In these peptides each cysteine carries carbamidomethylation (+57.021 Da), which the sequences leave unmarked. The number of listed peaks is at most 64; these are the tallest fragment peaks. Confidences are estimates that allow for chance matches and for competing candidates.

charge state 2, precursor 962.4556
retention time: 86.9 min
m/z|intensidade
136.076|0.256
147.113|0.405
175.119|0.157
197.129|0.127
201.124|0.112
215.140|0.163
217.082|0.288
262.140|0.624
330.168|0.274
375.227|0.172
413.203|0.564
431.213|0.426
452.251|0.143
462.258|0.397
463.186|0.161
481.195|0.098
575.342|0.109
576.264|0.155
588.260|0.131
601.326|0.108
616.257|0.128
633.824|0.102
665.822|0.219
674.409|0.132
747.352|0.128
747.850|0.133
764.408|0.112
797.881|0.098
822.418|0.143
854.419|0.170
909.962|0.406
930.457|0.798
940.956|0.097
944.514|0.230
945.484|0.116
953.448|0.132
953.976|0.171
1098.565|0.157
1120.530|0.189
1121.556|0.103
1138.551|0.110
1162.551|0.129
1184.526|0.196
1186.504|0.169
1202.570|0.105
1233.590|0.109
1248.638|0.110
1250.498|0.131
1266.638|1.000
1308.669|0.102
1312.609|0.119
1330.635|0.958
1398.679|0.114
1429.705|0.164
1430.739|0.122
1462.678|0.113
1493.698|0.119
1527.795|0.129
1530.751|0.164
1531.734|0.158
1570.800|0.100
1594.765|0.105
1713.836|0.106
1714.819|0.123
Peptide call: TDITYPAGFM[Oxidation]DVISIDK plus a sodium ion in place of a proton (+21.982 Da), site not determined
Assignment confidence: 90%
Alternatives: -
Annotated peaks: y1 at 147.113, y2 at 262.140, y3 at 375.227, y4 at 462.258, y5 at 575.342, y6 at 674.409, y10 at 1162.551, y11 at 1233.590, y12 at 1330.635, y12(2+) at 665.822, y13 at 1493.698, y13(2+) at 747.352, y14(2+) at 797.881, y15(2+) at 854.419, b2 at 217.082, b3 at 330.168, b4 at 431.213, b11 at 1250.498, y12-CH4SO at 1266.638, y12-CH4SO(2+) at 633.824, y13-CH4SO at 1429.705, y14-CH4SO at 1530.751, y15-CH4SO(2+) at 822.418, b4-H2O at 413.203, b5-H2O at 576.264, b11-CH4SO at 1186.504, parent-CH4SO(2+) at 930.457, parent-H2O(2+) at 953.448, IT-H2O internal at 197.129, IS internal at 201.124, IT internal at 215.140, imm(Y) at 136.076, y13(2+) iso1 at 747.850

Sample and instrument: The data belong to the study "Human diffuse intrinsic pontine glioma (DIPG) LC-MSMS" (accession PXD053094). Sample from Homo sapiens. Sample details: material: anti-Flag immunoprecipitate from whole-cell lysate; extract: Flag affinity pull-down, SDS-PAGE gel bands. Proteins were proteolysed with trypsin. Tandem mass spectra were obtained on Q Exactive HF by means of HCD fragmentation.